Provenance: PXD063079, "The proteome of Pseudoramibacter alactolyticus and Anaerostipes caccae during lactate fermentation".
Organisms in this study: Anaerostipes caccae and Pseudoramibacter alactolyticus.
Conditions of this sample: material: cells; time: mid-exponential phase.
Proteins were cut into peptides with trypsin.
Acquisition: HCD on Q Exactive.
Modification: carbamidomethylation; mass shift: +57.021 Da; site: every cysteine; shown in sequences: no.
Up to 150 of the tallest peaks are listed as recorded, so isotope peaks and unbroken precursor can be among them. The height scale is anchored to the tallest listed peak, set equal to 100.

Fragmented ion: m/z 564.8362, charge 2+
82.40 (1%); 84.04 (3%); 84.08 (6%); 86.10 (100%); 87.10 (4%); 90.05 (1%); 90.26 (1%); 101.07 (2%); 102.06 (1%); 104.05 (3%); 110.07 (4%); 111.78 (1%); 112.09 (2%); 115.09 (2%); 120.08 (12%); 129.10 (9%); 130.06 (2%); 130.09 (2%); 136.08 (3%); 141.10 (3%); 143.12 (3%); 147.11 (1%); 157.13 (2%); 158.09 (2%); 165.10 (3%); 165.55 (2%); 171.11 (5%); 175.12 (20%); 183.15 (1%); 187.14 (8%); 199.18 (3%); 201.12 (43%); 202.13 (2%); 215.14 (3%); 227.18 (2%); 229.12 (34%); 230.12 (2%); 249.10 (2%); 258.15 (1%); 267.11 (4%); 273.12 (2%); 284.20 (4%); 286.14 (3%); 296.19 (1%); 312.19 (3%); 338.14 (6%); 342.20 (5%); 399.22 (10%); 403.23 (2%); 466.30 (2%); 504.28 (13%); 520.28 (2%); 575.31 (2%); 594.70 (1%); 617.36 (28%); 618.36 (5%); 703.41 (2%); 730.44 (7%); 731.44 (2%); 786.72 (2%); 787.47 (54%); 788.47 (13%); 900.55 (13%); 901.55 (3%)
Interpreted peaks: 175.12 (y1 +R) | 403.23 (y3 +ID) | 504.28 (y4 +T) | 617.36 (y5 +I) | 730.44 (y6 +I) | 787.47 (y7 +G) | 900.55 (y8 +I) | 229.12 (b2 +DL) | 342.20 (b3 +I) | 399.22 (b4 +G) | 158.09 (y1-NH3) | 273.12 (y2-NH3) | 201.12 (a2) | 143.12 (internal-IG-CO) | 171.11 (internal-IG) | 187.14 (internal-IT-CO) | 199.18 (internal-LI-CO) | 215.14 (internal-IT) | 227.18 (internal-LI) | 284.20 (internal-LIG) | 86.10 (L/I immonium) | 112.09 (R-NH3 immonium) | 87.10 (L/I immonium iso1) | 202.13 (a2 iso1) | 230.12 (b2 iso1) | 618.36 (y5 iso1) | 731.44 (y6 iso1) | 788.47 (y7 iso1) | 901.55 (y8 iso1)
Shortlist:
1. DLIGIITIDR - 0.99
Elemental formula: C50H89N13O16
Calculated mass: 1127.6550 Da
Cleavages seen: 7 of 9
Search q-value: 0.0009
Source protein: short-chain-enoyl-CoA hydratase (crt, E6MHW1)
Location: 10-19
Organism: Pseudoramibacter alactolyticus
Precursor neutral mass: 1127.658 Da
Residues whose order the peaks leave open: D1-L2, I8-D9